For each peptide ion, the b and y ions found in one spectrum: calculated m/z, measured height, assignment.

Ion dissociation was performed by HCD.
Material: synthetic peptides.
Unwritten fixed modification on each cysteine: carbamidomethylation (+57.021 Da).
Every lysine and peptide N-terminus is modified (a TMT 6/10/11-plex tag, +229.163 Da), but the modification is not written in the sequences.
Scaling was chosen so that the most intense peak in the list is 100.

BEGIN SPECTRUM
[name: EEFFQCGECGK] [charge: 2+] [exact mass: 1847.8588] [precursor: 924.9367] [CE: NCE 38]
peak,mz,intensity,ion
1,359.213,65,b1
2,376.276,24,y1
3,433.297,34,y2
4,488.255,100,b2
5,593.328,41,y3
6,635.324,57,b3
7,722.370,9,y4
8,779.392,30,y5
9,782.392,31,b4
10,910.451,20,b5
11,939.423,27,y6
12,1067.481,11,y7
13,1070.481,6,b6
14,1127.503,5,b7
15,1214.550,10,y8
16,1256.546,5,b8
17,1361.618,5,y9
18,1416.576,2,b9
19,1473.598,2,b10
20,1490.661,2,y10
END SPECTRUM

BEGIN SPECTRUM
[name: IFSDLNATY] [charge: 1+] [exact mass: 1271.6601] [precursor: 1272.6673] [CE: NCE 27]
peak,mz,intensity,ion
1,343.254,23,b1
2,490.323,22,b2
3,577.355,14,b3
4,692.382,100,b4
5,805.466,48,b5
6,919.509,67,b6
7,930.420,4,y8
8,990.546,75,b7
9,1091.593,55,b8
END SPECTRUM

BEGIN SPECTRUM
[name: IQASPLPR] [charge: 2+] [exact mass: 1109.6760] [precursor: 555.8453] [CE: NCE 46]
peak,mz,intensity,ion
1,175.119,44,y1
2,272.172,46,y2
3,343.254,54,b1
4,385.256,3,y3
5,471.313,75,b2
6,482.309,26,y4
7,542.350,78,b3
8,569.341,12,y5
9,629.382,100,b4
10,640.378,15,y6
11,726.435,4,b5
12,768.436,22,y7
13,839.519,7,b6
END SPECTRUM